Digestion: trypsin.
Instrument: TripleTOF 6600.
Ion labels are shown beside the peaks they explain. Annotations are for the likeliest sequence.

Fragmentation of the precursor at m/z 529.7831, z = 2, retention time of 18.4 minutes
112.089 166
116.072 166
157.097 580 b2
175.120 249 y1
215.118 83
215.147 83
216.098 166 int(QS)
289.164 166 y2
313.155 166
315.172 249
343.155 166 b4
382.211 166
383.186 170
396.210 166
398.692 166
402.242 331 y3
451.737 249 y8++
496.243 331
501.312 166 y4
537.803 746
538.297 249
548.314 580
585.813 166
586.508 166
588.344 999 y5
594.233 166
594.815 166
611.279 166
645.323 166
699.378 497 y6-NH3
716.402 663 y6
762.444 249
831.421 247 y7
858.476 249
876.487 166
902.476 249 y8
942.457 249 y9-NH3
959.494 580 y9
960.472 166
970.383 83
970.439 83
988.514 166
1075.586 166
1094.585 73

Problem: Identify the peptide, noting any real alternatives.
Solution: VGADQSVINR
Confidence: 99%

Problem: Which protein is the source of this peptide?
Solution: Pectinesterase (LOC101488593, A0A1S2XQ41), residues 355 to 364 (shared; other genes: 1).

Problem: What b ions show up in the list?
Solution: b2 and b4.

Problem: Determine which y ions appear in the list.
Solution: y1, y2, y3, y4, y5, y6, y7, y8 and y9.

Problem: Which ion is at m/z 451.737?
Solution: m/z 451.737 is labelled y8++, which refers to the last 8 residues (ADQSVINR), charge 2+.